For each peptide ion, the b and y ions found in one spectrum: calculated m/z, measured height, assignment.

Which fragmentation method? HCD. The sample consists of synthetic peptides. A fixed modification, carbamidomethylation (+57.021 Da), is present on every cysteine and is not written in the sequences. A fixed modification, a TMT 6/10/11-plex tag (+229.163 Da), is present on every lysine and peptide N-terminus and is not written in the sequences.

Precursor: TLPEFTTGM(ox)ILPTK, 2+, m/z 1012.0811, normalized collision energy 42
- 331.218		100 [b1]
- 376.276		37 [y1]
- 444.302		56 [b2]
- 477.323		8 [y2]
- 541.355		1 [b3]
- 574.376		75 [y3]
- 670.397		18 [b4]
- 687.460		14 [y4]
- 800.544		2 [y5]
- 817.466		7 [b5]
- 918.513		3 [b6]
- 1019.561		2 [b7]
- 1076.583		5 [b8]

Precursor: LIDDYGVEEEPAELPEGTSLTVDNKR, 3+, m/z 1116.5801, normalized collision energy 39
- 175.119		11 [y1]
- 323.714		17 [y3²⁺]
- 343.254		40 [b1]
- 430.761		1 [y5²⁺]
- 456.338		21 [b2]
- 481.285		1 [y6²⁺]
- 532.377		5 [y2]
- 537.827		1 [y7²⁺]
- 571.365		41 [b3]
- 581.343		1 [y8²⁺]
- 631.867		1 [y9²⁺]
- 646.420		53 [y3]
- 660.378		5 [y10²⁺]
- 686.392		86 [b4]
- 724.899		1 [y11²⁺]
- 761.447		7 [y4]
- 773.425		18 [y12²⁺]
- 829.967		3 [y13²⁺]
- 849.456		27 [b5]
- 860.515		6 [y5]
- 894.489		1 [y14²⁺]
- 906.477		100 [b6]
- 961.563		10 [y6]
- 1005.545		46 [b7]
- 1074.647		4 [y7]
- 1107.576		3 [y18²⁺]
- 1134.588		29 [b8]
- 1161.679		9 [y8]
- 1262.727		4 [y9]
- 1263.631		25 [b9]
- 1319.748		15 [y10]
- 1392.673		24 [b10]
- 1448.791		4 [y11]
- 1545.843		36 [y12]
- 1560.763		2 [b12]
- 1658.927		4 [y13]
- 1689.806		2 [b13]
- 1956.060		2 [y16]

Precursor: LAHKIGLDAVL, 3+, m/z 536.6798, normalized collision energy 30
- 132.102		12 [y1]
- 231.170		9 [y2]
- 276.179		3 [b3²⁺]
- 414.291		3 [b2]
- 454.808		16 [b4²⁺]
- 511.350		10 [b5²⁺]
- 539.860		7 [b6²⁺]
- 596.403		6 [b7²⁺]
- 653.916		52 [b8²⁺]
- 689.435		100 [b9²⁺]
- 738.969		23 [b10²⁺]

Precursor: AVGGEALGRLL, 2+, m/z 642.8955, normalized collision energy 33
- 132.102		1 [y1]
- 245.186		15 [y2]
- 301.207		55 [b1]
- 400.276		36 [b2]
- 414.751		3 [y8²⁺]
- 457.297		8 [b3]
- 458.309		9 [y4]
- 514.319		5 [b4]
- 520.806		100 [b9²⁺]
- 571.393		5 [y5]
- 577.348		29 [b10²⁺]
- 714.398		45 [b6]
- 827.482		17 [b7]
- 828.494		12 [y8]
- 884.504		7 [b8]
- 885.515		44 [y9]
- 984.584		33 [y10]

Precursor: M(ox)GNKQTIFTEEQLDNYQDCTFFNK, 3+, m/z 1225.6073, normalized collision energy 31
- 376.276		46 [y1]
- 377.206		7 [b1]
- 490.319		51 [y2]
- 517.297		6 [b5²⁺]
- 567.821		19 [b6²⁺]
- 624.363		37 [b7²⁺]
- 637.387		59 [y3]
- 697.897		32 [b8²⁺]
- 748.421		18 [b9²⁺]
- 784.456		49 [y4]
- 812.942		50 [b10²⁺]
- 877.463		50 [b11²⁺]
- 885.503		37 [y5]
- 897.422		7 [y12²⁺]
- 941.493		100 [b12²⁺]
- 998.035		59 [b13²⁺]
- 1045.534		84 [y6]
- 1055.548		85 [b14²⁺]
- 1112.570		50 [b15²⁺]
- 1160.561		81 [y7]
- 1194.101		74 [b16²⁺]
- 1247.718		18 [b7]
- 1258.131		32 [b17²⁺]
- 1288.619		78 [y8]
- 1315.644		29 [b18²⁺]
- 1395.659		9 [b19²⁺]
- 1451.683		28 [y9]
- 1565.726		31 [y10]
- 1680.753		24 [y11]
- 1793.837		10 [y12]

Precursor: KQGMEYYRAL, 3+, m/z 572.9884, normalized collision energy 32
- 132.102		19 [y1]
- 203.139		19 [y2]
- 294.218		33 [b1²⁺]
- 358.247		30 [b2²⁺]
- 359.240		4 [y3]
- 386.758		20 [b3²⁺]
- 452.278		21 [b4²⁺]
- 516.799		92 [b5²⁺]
- 587.428		7 [b1]
- 598.331		100 [b6²⁺]
- 679.863		36 [b7²⁺]
- 685.367		23 [y5]
- 814.409		12 [y6]
- 945.450		5 [y7]
- 1002.471		13 [y8]
- 1130.530		12 [y9]

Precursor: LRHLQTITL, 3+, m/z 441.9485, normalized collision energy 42
- 132.102		48 [y1]
- 233.150		27 [y2]
- 250.181		7 [b2²⁺]
- 318.711		28 [b3²⁺]
- 343.254		7 [b1]
- 375.253		35 [b4²⁺]
- 439.282		100 [b5²⁺]
- 489.806		25 [b6²⁺]
- 499.355		14 [b2]
- 636.414		4 [b3]
- 749.498		9 [b4]
- 877.557		4 [b5]
- 978.605		3 [b6]

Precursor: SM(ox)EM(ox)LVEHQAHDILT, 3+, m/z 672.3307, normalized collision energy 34
- 120.066		19 [y1]
- 233.150		38 [y2]
- 317.202		8 [b1]
- 464.238		19 [b2]
- 593.280		73 [b3]
- 598.320		4 [y5]
- 669.357		4 [y6]
- 673.818		46 [b9²⁺]
- 709.336		77 [b10²⁺]
- 740.316		69 [b4]
- 777.866		12 [b11²⁺]
- 835.379		100 [b12²⁺]
- 853.400		42 [b5]
- 891.921		12 [b13²⁺]
- 934.474		8 [y8]
- 952.468		12 [b6]
- 1063.517		4 [y9]
- 1081.511		15 [b7]

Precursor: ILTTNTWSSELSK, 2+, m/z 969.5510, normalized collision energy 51
- 343.254		100 [b1]
- 376.276		15 [y1]
- 456.338		45 [b2]
- 463.308		15 [y2]
- 557.386		20 [b3]
- 576.392		5 [y3]
- 658.434		8 [b4]
- 705.434		1 [y4]
- 772.477		9 [b5]
- 792.466		2 [y5]
- 873.524		2 [b6]

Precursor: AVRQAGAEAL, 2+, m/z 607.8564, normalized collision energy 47
- 132.102		100 [y1]
- 203.139		51 [y2]
- 301.207		88 [b1]
- 378.240		6 [b5²⁺]
- 400.276		86 [b2]
- 406.751		43 [b6²⁺]
- 442.269		34 [b7²⁺]
- 506.790		69 [b8²⁺]
- 542.309		8 [b9²⁺]
- 556.377		58 [b3]
- 812.494		18 [b6]
- 815.437		6 [y8]
- 883.531		12 [b7]
- 914.505		8 [y9]
- 1012.574		16 [b8]

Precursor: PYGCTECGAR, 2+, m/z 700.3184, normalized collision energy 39
- 175.119		100 [y1]
- 246.156		5 [y2]
- 303.178		12 [y3]
- 327.223		3 [b1]
- 463.208		41 [y4]
- 490.286		21 [b2]
- 547.308		18 [b3]
- 592.251		9 [y5]
- 693.298		9 [y6]
- 707.338		22 [b4]
- 808.386		18 [b5]
- 853.329		6 [y7]
- 910.351		20 [y8]
- 937.429		18 [b6]
- 1073.414		17 [y9]
- 1097.459		7 [b7]
- 1154.481		16 [b8]

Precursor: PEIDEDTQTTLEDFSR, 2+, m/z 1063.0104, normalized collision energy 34
- 175.119		36 [y1]
- 262.151		7 [y2]
- 409.219		100 [y3]
- 456.266		55 [b2]
- 524.246		26 [y4]
- 569.350		25 [b3]
- 653.289		8 [y5]
- 684.377		62 [b4]
- 766.373		7 [y6]
- 813.419		12 [b5]
- 867.421		6 [y7]
- 928.446		52 [b6]
- 968.468		5 [y8]
- 1029.494		7 [b7]
- 1157.552		8 [b8]
- 1197.575		32 [y10]
- 1258.600		5 [b9]
- 1441.644		10 [y12]
- 1556.671		4 [y13]